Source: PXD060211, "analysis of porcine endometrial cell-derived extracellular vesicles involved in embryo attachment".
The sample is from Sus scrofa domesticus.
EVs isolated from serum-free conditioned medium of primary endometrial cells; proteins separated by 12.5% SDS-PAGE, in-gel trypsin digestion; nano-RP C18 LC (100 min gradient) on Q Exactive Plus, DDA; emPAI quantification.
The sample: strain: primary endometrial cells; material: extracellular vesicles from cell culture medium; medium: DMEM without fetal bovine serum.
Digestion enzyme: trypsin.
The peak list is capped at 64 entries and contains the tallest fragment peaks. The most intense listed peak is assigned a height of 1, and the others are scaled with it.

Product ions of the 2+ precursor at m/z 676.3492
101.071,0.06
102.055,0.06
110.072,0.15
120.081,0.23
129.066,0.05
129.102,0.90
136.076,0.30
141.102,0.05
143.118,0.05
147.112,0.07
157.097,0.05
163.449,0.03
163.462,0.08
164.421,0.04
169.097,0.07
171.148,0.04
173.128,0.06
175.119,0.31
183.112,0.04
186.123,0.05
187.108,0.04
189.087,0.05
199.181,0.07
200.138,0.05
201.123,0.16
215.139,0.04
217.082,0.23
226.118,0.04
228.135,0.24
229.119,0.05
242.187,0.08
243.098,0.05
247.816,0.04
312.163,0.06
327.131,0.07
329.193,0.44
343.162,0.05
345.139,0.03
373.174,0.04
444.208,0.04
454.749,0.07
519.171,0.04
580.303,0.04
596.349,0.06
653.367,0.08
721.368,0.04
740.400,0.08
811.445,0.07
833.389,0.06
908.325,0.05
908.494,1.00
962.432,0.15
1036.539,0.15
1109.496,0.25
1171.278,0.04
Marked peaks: 175.119 -> y1, 329.193 -> y3, 596.349 -> y6, 653.367 -> y7, 740.400 -> y8, 811.445 -> y9, 908.494 -> y10, 454.749 -> y10++, 1036.539 -> y12, 217.082 -> b2, 373.174 -> b4, 444.208 -> b5, 312.163 -> y3-NH3, 189.087 -> a2, 226.118 -> internal-GAP, 228.135 -> internal-VGA, 343.162 -> internal-DVGA
Assignment: TDVGAPASGPGIPGR
Posterior probability: 0.99
Cleavages seen: 10 of 14 | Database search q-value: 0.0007 | Measured neutral mass: 1350.684 Da